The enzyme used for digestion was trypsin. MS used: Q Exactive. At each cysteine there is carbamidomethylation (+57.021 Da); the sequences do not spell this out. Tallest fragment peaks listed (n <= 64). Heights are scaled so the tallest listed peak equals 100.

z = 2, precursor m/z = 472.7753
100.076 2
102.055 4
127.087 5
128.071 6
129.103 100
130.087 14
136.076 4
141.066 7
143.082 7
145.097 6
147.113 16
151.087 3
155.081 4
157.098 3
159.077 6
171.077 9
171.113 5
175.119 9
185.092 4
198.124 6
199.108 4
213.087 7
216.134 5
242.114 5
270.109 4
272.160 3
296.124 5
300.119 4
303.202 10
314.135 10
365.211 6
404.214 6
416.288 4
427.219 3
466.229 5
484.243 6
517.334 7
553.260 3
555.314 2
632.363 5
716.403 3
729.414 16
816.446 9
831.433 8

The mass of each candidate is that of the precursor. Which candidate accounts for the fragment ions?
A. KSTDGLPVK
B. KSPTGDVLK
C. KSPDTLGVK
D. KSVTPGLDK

(C)
In terms of matched b and y ions, the counts are 5 for A, 6 for B, 9 for C and 5 for D.

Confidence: 99%
Interpreted peaks: [(147.11, "y1"), (303.20, "y3"), (416.29, "y4"), (517.33, "y5"), (632.36, "y6"), (729.41, "y7"), (365.21, "y7 2+"), (816.45, "y8"), (216.13, "b2"), (129.10, "y1-H2O"), (130.09, "y1-NH3"), (198.12, "b2-H2O"), (199.11, "b2-NH3"), (272.16, "int TLG"), (296.12, "int PDT-H2O"), (300.12, "int SPD"), (314.14, "int PDT"), (427.22, "int PDTL"), (484.24, "int PDTLG")]